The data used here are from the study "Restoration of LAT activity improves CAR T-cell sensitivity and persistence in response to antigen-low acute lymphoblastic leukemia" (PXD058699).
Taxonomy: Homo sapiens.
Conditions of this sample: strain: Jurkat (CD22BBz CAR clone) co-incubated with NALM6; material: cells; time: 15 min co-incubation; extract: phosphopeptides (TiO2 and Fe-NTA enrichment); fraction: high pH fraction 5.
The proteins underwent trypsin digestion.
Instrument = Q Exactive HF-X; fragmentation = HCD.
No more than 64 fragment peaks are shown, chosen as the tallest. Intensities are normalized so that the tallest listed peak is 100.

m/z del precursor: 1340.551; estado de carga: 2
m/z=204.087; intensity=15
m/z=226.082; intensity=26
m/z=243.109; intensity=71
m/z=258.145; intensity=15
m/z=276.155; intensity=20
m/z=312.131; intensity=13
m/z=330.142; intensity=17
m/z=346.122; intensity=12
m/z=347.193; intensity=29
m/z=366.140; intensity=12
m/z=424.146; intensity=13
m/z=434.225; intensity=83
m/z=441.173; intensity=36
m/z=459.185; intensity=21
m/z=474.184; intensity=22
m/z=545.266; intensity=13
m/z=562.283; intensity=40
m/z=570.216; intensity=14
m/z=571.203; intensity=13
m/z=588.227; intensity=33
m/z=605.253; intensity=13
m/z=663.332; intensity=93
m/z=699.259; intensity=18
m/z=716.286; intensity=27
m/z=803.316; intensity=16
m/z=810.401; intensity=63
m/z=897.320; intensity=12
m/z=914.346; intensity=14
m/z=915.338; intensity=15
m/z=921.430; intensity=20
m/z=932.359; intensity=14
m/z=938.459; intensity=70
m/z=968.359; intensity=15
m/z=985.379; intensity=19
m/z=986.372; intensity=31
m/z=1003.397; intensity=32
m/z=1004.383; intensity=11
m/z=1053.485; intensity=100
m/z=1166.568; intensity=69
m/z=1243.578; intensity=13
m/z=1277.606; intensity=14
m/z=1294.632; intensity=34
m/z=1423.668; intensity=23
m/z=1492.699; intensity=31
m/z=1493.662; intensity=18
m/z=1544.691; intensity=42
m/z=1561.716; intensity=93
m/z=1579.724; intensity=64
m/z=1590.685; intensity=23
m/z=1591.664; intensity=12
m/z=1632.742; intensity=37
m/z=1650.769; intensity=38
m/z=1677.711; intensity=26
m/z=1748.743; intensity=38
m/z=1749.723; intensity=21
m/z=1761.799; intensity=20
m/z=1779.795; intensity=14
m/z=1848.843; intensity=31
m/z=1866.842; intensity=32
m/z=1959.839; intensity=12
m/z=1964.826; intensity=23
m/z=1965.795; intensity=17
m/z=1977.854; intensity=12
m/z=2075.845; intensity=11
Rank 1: NQSEEQSEASS(+79.97)EQLDQFTQSAEK (confidence 0.90); NQSEEQSEAS(+79.97)SEQLDQFTQSAEK (confidence 0.10)
The peaks do not settle the modification site.
Elemental formula: C104H163N30O51P
Explained intensity: 75%
Protein's organism: Homo sapiens
Explained peaks (first sequence):
m/z 226.082: b2-NH3+
m/z 243.109: b2+
m/z 258.145: y2-H2O+
m/z 276.155: y2+
m/z 312.131: b3-H2O+
m/z 330.142: b3+
m/z 347.193: y3+
m/z 434.225: y4+
m/z 441.173: b4-H2O+
m/z 459.185: b4+
m/z 474.184: internal-QSEE
m/z 562.283: y5+
m/z 570.216: b5-H2O+
m/z 571.203: b5-NH3+
m/z 588.227: b5+
m/z 663.332: y6+
m/z 699.259: b6-NH3+
m/z 716.286: b6+
m/z 803.316: b7+
m/z 810.401: y7+
m/z 914.346: b8-H2O+
m/z 915.338: b8-NH3+
m/z 921.430: y8-NH3+
m/z 932.359: b8+
m/z 938.459: y8+
m/z 985.379: b9-H2O+
m/z 986.372: b9-NH3+
m/z 1003.397: b9+
m/z 1053.485: y9+
m/z 1166.568: y10+
m/z 1277.606: y11-NH3+
m/z 1294.632: y11+
m/z 1423.668: y12+
m/z 1492.699: y13-H3PO4+
m/z 1579.724: y14-H3PO4+
m/z 1650.769: y15-H3PO4+
m/z 1677.711: y14+
m/z 1748.743: y15+
m/z 1779.795: y16-H3PO4+
m/z 1866.842: y17-H3PO4+
m/z 1964.826: y17+
m/z 2075.845: y18-NH3+